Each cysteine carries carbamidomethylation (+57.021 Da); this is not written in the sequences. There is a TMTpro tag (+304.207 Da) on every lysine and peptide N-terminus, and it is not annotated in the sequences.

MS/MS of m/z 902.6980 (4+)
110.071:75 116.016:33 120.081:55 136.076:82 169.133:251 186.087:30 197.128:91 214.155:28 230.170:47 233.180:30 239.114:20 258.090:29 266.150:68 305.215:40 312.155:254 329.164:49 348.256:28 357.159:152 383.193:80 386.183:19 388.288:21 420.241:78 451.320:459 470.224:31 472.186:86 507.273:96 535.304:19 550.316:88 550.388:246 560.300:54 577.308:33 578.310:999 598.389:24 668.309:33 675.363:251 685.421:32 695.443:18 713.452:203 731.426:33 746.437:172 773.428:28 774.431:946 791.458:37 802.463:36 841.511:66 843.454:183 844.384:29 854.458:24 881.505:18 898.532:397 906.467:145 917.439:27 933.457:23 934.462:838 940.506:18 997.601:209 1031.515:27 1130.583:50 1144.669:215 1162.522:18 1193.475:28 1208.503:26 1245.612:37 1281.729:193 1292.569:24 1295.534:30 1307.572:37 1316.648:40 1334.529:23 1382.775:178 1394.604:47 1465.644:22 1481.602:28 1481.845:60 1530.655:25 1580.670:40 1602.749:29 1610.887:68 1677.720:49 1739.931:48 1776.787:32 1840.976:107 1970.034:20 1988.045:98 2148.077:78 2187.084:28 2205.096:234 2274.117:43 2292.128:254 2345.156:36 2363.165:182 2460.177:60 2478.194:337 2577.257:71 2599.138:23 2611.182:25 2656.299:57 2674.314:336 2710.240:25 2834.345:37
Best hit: DSAPVCPVDASGCFTEEVTHFVGQYVK [almost certain, 99%]
Calculated mass: 3606.7620 Da
Precursor error: +0.2 ppm
Bonds covered: 26 of 26
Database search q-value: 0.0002
Protein match: Isoleucine--tRNA ligase, cytoplasmic (Iars1, F1LS86)
Stretches of unproven order: none
Ion assignments: 578.310 is b3; 774.431 is b5; 934.462 is b6; 451.320 is y1; 898.532 is y5; 2478.194 is y19; 2674.314 is y21; 2292.128 is y17; 312.155 is int PVD; 675.363 is b4; 169.133 is int PV-CO; 550.388 is y2; 2205.096 is y16; 1144.669 is y7; 997.601 is y6; 713.452 is y3; 1281.729 is y8; 2363.165 is y18; 1382.775 is y9; 746.437 is a5; 357.159 is int PVC; 906.467 is a6; 1840.976 is y13; 1988.045 is y14; 507.273 is b2; 197.128 is int PV; 550.316 is a3; 472.186 is int CPVD; 136.076 is imm Y; 383.193 is int PVDA; 420.241 is b1; 2148.077 is y15; 110.071 is imm H; 2577.257 is y20; 1610.887 is y11; 841.511 is y4; 1481.845 is y10; 2460.177 is y19-H2O; 2656.299 is y21-H2O; 120.081 is imm F; 560.300 is b3-H2O; 1130.583 is b8; 1739.931 is y12; 2274.117 is y17-H2O; 1316.648 is b10; 305.215 is cleaved tag; 2834.345 is y22; 1245.612 is b9; 2345.156 is y18-H2O; 668.309 is int PVCPVD; 470.224 is int PVDAS; 186.087 is int GQ; 258.090 is int CP; 2187.084 is y16-H2O; 1031.515 is b7; 2611.182 is b21; 2710.240 is b22; 1970.034 is y14-H2O; 239.114 is int TH; 386.183 is int THF; 695.443 is y3-H2O; 881.505 is y5-NH3

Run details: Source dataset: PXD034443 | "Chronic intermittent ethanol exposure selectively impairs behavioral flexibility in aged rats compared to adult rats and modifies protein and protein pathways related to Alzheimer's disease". Source species: Rattus norvegicus. Sample details: material: hippocampus; time: aged (70 weeks old at start); tmt mix: ethanol gavage and water gavage rats; fraction: 24. The enzyme used for digestion was trypsin. MS/MS acquired on Q Exactive HF.